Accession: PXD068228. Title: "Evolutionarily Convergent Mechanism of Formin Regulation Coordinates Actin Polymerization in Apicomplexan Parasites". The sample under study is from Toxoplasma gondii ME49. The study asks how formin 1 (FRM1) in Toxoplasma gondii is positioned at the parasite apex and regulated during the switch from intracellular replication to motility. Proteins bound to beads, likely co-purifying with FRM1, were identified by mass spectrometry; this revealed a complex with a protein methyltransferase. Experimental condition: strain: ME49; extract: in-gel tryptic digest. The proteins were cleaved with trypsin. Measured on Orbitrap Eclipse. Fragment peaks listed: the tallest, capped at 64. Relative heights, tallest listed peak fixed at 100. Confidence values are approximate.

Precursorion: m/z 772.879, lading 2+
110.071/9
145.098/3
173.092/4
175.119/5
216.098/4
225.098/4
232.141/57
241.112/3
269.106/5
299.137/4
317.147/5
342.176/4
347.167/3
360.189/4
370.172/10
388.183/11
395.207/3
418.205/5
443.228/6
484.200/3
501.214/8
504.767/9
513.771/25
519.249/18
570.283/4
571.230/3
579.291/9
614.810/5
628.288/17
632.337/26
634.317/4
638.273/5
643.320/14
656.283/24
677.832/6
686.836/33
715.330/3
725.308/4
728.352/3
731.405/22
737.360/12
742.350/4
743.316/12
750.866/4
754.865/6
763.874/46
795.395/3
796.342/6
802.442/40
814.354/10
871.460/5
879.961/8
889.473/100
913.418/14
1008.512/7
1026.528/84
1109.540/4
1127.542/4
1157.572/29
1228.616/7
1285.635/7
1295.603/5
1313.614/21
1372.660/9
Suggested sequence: ATSGAMHSAVLTADGR
Confidence: confident
Elemental formula: C62H105N21O23S; Matched intensity: 94%; From protein: Regulator of chromosome condensation RCC1 (TGME49_213900, A0A125YSM6); Position in protein: 390-405; Order not fixed by the main ion series: none
Peak identities:
  110.071 H immonium
  145.098 a2
  173.092 b2
  175.119 y1
  216.098 int(SGA)
  225.098 int(HS)
  232.141 y2
  241.112 int(MH-CO)
  269.106 int(MH)
  299.137 b4-H2O
  317.147 b4
  347.167 y3
  360.189 a5
  370.172 b5-H2O
  388.183 b5
  395.207 int(HSAV)
  418.205 y4
  501.214 b6-H2O
  504.767 y10-H2O++
  513.771 y10++
  519.249 y5
  570.283 y11-H2O++
  579.291 y11++
  614.810 y12++
  628.288 a7
  632.337 y6
  634.317 y13-H2O++
  638.273 b7-H2O
  643.320 y13++
  656.283 b7
  677.832 y14-H2O++
  686.836 y14++
  725.308 b8-H2O
  728.352 y15-H2O++
  731.405 y7
  737.360 y15++
  743.316 b8
  763.874 precursor-H2O++
  796.342 b9-H2O
  802.442 y8
  814.354 b9
  871.460 y9-H2O
  889.473 y9
  913.418 b10
  1026.528 y10
  1109.540 b12-H2O
  1127.542 b12
  1157.572 y11
  1228.616 y12
  1285.635 y13
  1295.603 b14-H2O
  1313.614 b14
  1372.660 y14